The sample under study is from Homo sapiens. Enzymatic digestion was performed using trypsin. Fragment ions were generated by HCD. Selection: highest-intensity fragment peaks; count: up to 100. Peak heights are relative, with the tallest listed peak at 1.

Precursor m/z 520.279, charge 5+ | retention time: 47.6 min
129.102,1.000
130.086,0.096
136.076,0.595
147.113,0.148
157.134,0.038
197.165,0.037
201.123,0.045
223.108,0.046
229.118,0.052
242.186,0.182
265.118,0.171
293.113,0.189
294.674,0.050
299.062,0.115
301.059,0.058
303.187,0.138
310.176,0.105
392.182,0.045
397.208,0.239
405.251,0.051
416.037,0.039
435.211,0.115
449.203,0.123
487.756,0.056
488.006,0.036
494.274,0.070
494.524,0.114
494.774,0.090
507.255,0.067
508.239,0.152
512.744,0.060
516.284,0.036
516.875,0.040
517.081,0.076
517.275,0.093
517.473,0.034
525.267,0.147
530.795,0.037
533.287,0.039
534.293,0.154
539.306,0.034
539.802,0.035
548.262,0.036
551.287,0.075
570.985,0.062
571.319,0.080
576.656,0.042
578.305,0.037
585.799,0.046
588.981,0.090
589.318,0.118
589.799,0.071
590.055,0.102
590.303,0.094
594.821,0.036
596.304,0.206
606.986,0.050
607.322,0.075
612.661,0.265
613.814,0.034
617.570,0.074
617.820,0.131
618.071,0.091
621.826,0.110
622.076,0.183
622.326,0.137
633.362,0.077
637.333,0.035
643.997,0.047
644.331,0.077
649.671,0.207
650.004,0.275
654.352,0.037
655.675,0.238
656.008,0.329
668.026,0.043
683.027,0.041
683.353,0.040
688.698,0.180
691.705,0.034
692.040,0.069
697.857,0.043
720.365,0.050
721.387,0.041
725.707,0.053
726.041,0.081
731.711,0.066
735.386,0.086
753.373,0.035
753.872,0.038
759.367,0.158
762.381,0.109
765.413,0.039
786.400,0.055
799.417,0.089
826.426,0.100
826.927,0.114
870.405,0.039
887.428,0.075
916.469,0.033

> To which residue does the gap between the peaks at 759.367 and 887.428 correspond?
gap=128.061; residue=glutamine (Q); residue mass=128.059

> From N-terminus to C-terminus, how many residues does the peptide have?
It has 21 residues.

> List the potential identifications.
LKYEVEALKEKLEHQYAQSYK - very strong, 99%

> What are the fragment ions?
129.102 is y1-H2O, 130.086 is y1-NH3, 136.076 is immonium Y, 147.113 is y1, 201.123 is int. EV-CO, 229.118 is int. EV, 242.186 is b2, 265.118 is int. YE-CO, 293.113 is int. YE, 310.176 is y2, 392.182 is int. YEV, 397.208 is y3, 405.251 is b3, 435.211 is y7-H2O++, 507.255 is y4-H2O, 508.239 is y4-NH3, 512.744 is y8++, 516.284 is b4-H2O, 516.875 is precursor-NH3^5, 525.267 is y4, 534.293 is b4, 551.287 is y13+++, 570.985 is b14+++, 571.319 is b14+++ 13C, 588.981 is y14+++, 589.318 is y14+++ 13C, 596.304 is y5, 612.661 is y15+++, 633.362 is b5, 655.675 is y16+++, 656.008 is y16+++ 13C, 668.026 is b16+++, 688.698 is y17+++, 691.705 is b17+++, 692.040 is b17+++ 13C, 697.857 is y11++, 731.711 is y18+++, 753.373 is y12-H2O++, 753.872 is y12-NH3++, 759.367 is y6, 762.381 is y12++, 826.426 is y13++, 826.927 is y13++ 13C, 870.405 is y7-NH3, 887.428 is y7

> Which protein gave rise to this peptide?
Nuclear distribution protein nudE-like 1 (NDEL1, Q9GZM8), residues 72 to 92.